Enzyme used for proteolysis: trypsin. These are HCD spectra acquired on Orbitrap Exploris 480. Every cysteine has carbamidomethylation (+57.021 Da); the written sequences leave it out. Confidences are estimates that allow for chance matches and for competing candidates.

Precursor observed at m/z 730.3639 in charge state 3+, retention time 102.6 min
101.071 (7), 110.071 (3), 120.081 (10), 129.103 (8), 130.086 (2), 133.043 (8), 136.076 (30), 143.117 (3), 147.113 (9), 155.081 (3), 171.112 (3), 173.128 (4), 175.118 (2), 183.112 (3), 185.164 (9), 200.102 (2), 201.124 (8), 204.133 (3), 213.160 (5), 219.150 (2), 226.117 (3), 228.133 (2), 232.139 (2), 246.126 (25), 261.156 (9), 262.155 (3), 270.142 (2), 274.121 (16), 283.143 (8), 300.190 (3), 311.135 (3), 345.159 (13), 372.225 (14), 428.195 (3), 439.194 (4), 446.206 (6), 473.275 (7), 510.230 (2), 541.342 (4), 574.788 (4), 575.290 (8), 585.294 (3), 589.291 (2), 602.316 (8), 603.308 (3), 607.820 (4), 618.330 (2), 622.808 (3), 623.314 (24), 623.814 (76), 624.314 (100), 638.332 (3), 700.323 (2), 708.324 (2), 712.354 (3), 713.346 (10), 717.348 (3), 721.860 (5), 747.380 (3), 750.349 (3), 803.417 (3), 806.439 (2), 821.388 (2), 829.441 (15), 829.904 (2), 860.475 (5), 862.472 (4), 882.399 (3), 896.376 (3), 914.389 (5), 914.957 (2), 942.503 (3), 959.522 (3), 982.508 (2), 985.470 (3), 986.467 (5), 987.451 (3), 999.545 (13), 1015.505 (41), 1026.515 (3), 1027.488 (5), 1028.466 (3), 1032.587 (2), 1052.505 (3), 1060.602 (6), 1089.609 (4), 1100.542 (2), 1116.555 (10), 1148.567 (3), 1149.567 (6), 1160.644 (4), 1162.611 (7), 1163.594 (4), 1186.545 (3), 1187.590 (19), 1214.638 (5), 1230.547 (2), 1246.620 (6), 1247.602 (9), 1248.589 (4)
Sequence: FYQASTSELYGLVQETPQK (confidence 99%)
Modified residues: none; Elemental formula: C99H149N23O33; Monoisotopic mass: 2188.0688 Da; Share of listed intensity explained: 24%; Cleavages seen: 11 of 18; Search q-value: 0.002; Source protein: GDP-mannose 4,6-dehydratase (gmd, Q7WYQ5); Position in protein: 128-146; Observed mass: 2188.070 Da
Peaks accounted for:
- Q immonium, 101.071
- F immonium, 120.081
- y1-H2O, 129.103
- y1-NH3, 130.086
- Y immonium, 136.076
- y1, 147.113
- y4-H2O 2+, 228.133
- a2, 283.143
- b2, 311.135
- y3, 372.225
- b3, 439.194
- y4, 473.275
- b4, 510.230
- y5-NH3, 585.294
- y5, 602.316
- y6-H2O, 712.354
- y6-NH3, 713.346
- y7, 829.441
- b8-H2O, 896.376
- b8, 914.389
- y9-NH3, 982.508
- y9, 999.545
- b9, 1027.488
- y10, 1162.611
- b11-NH3, 1230.547
Probable co-eluting peptide: CIATPDMMPLVGR, 2+, precursor 730.85. Ions: y1 175.118, y2 232.139, b2 274.121, b3 345.159, b4 446.206, y5 541.342, y9 1015.505, y10 1116.555, y11 1187.590